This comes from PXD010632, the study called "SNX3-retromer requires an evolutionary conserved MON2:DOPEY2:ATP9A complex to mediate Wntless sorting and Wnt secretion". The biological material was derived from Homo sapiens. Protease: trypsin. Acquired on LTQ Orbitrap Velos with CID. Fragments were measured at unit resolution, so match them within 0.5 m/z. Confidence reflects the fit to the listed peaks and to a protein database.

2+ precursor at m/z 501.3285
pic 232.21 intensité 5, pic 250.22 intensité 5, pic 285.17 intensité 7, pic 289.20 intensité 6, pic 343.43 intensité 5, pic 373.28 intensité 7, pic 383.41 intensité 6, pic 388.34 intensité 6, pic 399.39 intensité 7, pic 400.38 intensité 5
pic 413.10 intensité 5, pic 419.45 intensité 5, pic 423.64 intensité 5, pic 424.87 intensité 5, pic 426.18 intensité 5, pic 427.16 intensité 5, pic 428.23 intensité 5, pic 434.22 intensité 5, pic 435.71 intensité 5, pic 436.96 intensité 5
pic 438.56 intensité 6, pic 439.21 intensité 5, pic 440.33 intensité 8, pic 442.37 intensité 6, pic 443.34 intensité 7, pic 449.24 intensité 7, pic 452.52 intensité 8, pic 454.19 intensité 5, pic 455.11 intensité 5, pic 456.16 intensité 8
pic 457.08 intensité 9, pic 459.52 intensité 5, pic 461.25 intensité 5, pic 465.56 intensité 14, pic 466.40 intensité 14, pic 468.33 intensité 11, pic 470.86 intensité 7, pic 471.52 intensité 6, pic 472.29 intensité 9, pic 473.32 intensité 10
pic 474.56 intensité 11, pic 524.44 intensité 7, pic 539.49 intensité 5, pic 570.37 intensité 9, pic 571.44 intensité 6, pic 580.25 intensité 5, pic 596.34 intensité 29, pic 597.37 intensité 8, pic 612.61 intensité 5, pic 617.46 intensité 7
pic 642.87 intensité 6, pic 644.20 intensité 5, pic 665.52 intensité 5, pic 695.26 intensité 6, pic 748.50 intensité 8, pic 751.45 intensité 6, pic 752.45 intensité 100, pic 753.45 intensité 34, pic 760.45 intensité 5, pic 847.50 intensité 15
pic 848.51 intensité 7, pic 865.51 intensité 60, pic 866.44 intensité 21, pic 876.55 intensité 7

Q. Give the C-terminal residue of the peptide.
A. K = lysine.

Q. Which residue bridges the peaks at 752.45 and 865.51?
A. That is a gap of 113.06, so it matches leucine or isoleucine (L/I) (residue mass 113.08).

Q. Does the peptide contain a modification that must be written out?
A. Yes; a heavy SILAC label on K1 and a heavy SILAC label on K9.

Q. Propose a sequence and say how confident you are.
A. K(+8.01)IGVVGWVK(+8.01)
Confidence in the match: 0.99

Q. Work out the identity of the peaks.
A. 752.45 = y7, 865.51 = y8, 753.45 = y7 13C, 596.34 = y5, 866.44 = y8 13C, 847.50 = b8, 748.50 = b7, 440.33 = y3, 597.37 = y5 13C, 289.20 = b3-H2O, 388.34 = b4-H2O, 232.21 = b2-H2O, 250.22 = b2

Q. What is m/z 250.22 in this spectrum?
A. The m/z 250.22 peak is b2, meaning the first 2 residues (KI), charge 1+.

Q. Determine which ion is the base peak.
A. The ion y7 gives the peak at m/z 752.45; it corresponds to the last 7 residues (GVVGWVK), charge 1+.